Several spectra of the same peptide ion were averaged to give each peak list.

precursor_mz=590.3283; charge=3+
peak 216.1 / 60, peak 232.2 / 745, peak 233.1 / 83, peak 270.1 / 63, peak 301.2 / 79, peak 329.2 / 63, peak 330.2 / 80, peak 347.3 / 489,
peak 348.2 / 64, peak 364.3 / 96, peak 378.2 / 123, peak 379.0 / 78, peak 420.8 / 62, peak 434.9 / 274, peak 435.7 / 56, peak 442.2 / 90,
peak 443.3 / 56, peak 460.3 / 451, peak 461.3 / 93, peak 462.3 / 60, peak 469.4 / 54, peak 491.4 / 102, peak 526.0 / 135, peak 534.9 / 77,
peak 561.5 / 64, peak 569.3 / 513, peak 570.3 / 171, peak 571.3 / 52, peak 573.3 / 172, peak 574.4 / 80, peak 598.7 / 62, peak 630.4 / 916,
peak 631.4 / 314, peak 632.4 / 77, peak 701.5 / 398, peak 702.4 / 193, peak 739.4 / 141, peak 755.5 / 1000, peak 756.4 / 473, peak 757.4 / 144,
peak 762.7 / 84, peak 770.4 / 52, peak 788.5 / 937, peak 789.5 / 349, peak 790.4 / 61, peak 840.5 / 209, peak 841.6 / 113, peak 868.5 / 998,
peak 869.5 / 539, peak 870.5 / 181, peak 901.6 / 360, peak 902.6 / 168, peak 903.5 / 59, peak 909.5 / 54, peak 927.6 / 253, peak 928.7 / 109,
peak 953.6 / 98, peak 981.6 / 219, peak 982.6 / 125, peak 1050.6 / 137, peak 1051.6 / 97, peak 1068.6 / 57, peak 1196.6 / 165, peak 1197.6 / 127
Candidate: RLPSDWLLSAGLIN(+0.98)GR
Probability correct: 0.99
Not ruled out: none in contention
Calculated mass: 1767.9632 Da
Bond coverage: 11 of 15
Species: Escherichia coli
Peak assignments: 232.2 is y2 | 270.1 is b2 | 329.2 is y3-H2O | 330.2 is y3-NH3 | 347.3 is y3 | 378.2 is b6^2 | 434.9 is b7^2 | 442.2 is y4-H2O | 460.3 is y4 | 461.3 is y4 iso1 | 491.4 is b8^2 | 526.0 is b9-H2O^2 | 534.9 is b9^2 | 561.5 is b10-H2O^2 | 569.3 is b5 | 573.3 is y5 | 574.4 is y5 iso1 | 598.7 is b11^2 | 630.4 is y6 | 631.4 is y6 iso1 | 701.5 is y7 | 702.4 is y7 iso1 | 755.5 is b6 | 756.4 is b6 iso1 | 770.4 is y8-H2O | 788.5 is y8 | 789.5 is y8 iso1 | 840.5 is a7 | 868.5 is b7 | 869.5 is b7 iso1 | 901.6 is y9 | 902.6 is y9 iso1 | 981.6 is b8 | 982.6 is b8 iso1 | 1050.6 is b9-H2O | 1051.6 is b9-H2O iso1 | 1068.6 is b9 | 1196.6 is b11 | 1197.6 is b11 iso1

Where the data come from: This one is from Escherichia coli. Fragmented using HCD. MS2 resolution: low (0.5 m/z tolerance).